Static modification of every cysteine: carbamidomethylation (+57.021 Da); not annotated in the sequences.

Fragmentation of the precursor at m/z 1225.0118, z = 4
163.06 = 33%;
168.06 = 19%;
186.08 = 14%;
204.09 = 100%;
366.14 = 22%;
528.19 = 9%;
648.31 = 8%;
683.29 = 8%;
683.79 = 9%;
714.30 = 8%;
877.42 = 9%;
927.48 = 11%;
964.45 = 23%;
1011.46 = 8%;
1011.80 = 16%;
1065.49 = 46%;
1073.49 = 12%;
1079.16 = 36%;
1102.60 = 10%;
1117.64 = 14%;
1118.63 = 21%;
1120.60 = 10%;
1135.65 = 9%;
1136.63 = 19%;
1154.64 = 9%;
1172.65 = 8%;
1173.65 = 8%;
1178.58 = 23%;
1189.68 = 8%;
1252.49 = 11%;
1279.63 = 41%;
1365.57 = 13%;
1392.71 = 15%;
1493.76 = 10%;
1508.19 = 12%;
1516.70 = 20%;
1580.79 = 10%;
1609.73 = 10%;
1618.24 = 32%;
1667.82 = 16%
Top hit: TPQNSADCTYN[+1864.6342]LSSTLTLTSTQYNSHK
How sure: 90%
Other contenders: -
Chemical formula: C196H314N38O104S; Calculated monoisotopic mass: 4896.0171 Da
Fragment annotation:
| m/z | ion |
|---|---|
| 648.31 | y5 |
| 877.42 | y7 |
| 964.45 | y8 |
| 1065.49 | y9 |
| 1178.58 | y10 |
| 1279.63 | y11 |
| 1392.71 | y12 |
| 1493.76 | y13 |
| 1580.79 | y14 |
| 1667.82 | y15 |
| 714.30 | b7 |
| 1252.49 | b11 |
| 1365.57 | b12 |
| 168.06 | ox HexNAc-2H2O |
| 186.08 | ox HexNAc-H2O |
| 204.09 | ox HexNAc |
| 366.14 | ox HexHexNAc |
| 528.19 | ox Hex2HexNAc |
| 1011.46 | Y0³⁺ |
| 1079.16 | Y1³⁺ |
| 1516.70 | Y0²⁺ |
| 1618.24 | Y1²⁺ |
| 1011.80 | Y0³⁺+i |

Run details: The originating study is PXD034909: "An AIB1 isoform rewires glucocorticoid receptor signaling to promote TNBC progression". The sample comes from Homo sapiens. Experimental condition: strain: HEK-293T; material: cells; genotype: transient overexpression of murine AIB1 exon 5 skipped isoform (AIB1∆5); time: 24 h after transfection; treatment: pull-down with anti-AIB1 antibody; extract: AIB1 immunoprecipitate. Digestion was done with trypsin. Tandem mass spectra were obtained on Orbitrap Fusion Lumos by means of HCD fragmentation.